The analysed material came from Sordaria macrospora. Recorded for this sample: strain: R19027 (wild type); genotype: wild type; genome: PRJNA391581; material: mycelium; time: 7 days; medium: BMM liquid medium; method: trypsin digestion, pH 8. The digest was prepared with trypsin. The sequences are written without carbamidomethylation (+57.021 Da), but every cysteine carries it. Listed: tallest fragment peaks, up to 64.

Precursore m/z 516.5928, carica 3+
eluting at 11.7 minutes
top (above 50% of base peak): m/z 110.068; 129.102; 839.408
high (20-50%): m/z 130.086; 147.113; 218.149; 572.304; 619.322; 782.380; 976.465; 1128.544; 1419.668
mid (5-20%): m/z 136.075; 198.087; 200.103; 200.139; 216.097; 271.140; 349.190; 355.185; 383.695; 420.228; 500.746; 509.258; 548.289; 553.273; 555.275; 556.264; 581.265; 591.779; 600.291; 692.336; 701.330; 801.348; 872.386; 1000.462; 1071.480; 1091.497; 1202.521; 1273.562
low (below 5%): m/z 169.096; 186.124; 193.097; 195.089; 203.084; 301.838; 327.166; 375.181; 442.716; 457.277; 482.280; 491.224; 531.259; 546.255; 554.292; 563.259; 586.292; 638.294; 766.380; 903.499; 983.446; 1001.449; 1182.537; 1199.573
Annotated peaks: 147.113 is y1 +K, 218.149 is y2 +A, 349.190 is y3 +M, 420.228 is y4 +A, 548.289 is y5 +Q, 619.322 is y6 +A, 782.380 is y7 +Y, 839.408 is y8 +G, 976.465 is y9 +H, 1091.497 is y10 +D, 546.255 is y10^2, 1419.668 is y14, 186.124 is b2 +KG, 457.277 is b5 +SAL, 572.304 is b6 +D, 355.185 is b7^2 +H, 766.380 is b8 +G, 383.695 is b8^2, 500.746 is b10^2 +YA, 1128.544 is b11 +Q, 1199.573 is b12 +A, 600.291 is b12^2, 701.330 is b14^2 +MA, 129.102 is y1-H2O, 130.086 is y1-NH3, 200.139 is y2-H2O, 531.259 is y5-NH3, 169.096 is b2-NH3, 327.166 is b4-NH3, 554.292 is b6-H2O, 555.275 is b6-NH3, 692.336 is b7-NH3, 375.181 is b8-NH3^2, 556.264 is b11-NH3^2, 591.779 is b12-NH3^2, 195.089 is int(HG), 198.087 is int(GSA-H2O), 200.103 is int(AQ), 203.084 is int(AM), 216.097 is int(GSA), 271.140 is int(AQA), 136.075 is imm Y
Best candidate: KGSALDHGYAQAMAK
Estimated confidence: 0.99
Other possibilities: none close
Intensity explained: 78%; Bonds covered: 12 of 14; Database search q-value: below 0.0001; Source protein: TPR domain protein (SMACR_09518, A0A8S8ZQ85); Taxon: Sordaria macrospora; Precursor neutral mass: 1546.757 Da; Stretches of unproven order: S3-L5